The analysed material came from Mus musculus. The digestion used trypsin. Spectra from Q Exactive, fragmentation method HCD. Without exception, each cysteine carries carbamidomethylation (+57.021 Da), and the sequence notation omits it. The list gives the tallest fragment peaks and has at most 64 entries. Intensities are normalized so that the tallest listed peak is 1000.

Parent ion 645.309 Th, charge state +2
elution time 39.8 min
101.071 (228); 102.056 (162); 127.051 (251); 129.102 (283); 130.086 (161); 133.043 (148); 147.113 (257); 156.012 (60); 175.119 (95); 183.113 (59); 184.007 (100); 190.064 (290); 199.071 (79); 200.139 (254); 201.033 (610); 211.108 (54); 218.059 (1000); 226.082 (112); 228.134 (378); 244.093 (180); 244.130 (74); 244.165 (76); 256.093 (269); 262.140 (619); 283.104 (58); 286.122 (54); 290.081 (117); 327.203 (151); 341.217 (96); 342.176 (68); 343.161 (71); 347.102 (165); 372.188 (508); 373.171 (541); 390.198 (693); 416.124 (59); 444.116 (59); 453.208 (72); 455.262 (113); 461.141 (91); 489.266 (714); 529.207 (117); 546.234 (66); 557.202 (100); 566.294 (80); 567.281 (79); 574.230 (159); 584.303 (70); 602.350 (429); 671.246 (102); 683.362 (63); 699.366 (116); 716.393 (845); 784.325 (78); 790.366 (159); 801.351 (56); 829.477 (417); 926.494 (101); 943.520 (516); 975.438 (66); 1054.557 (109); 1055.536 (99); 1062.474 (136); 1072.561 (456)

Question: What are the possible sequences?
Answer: GCENLNLVQDK (secure, 99%)

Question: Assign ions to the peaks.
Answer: 101.071 is immonium Q | 102.056 is immonium E | 129.102 is y1-H2O+ | 130.086 is y1-NH3+ | 133.043 is immonium C(cam) | 147.113 is y1+ | 190.064 is a2+ | 200.139 is internal NL-CO | 218.059 is b2+ | 226.082 is internal EN-H2O | 228.134 is internal NL | 244.093 is internal EN | 244.130 is y2-H2O+ | 262.140 is y2+ | 290.081 is internal CE | 327.203 is internal NLV | 341.217 is internal LNL | 342.176 is internal NLN | 343.161 is internal VQD | 347.102 is b3+ | 372.188 is y3-H2O+ | 373.171 is y3-NH3+ | 390.198 is y3+ | 444.116 is b4-NH3+ | 455.262 is internal NLNL | 461.141 is b4+ | 489.266 is y4+ | 546.234 is a5+ | 557.202 is b5-NH3+ | 574.230 is b5+ | 602.350 is y5+ | 671.246 is b6-NH3+ | 699.366 is y6-NH3+ | 716.393 is y6+ | 784.325 is b7-NH3+ | 801.351 is b7+ | 829.477 is y7+ | 926.494 is y8-NH3+ | 943.520 is y8+ | 1054.557 is y9-H2O+ | 1055.536 is y9-NH3+ | 1072.561 is y9+

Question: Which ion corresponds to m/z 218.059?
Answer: Peak m/z 218.059 -> b2+: the first 2 residues (GC), charge 1+.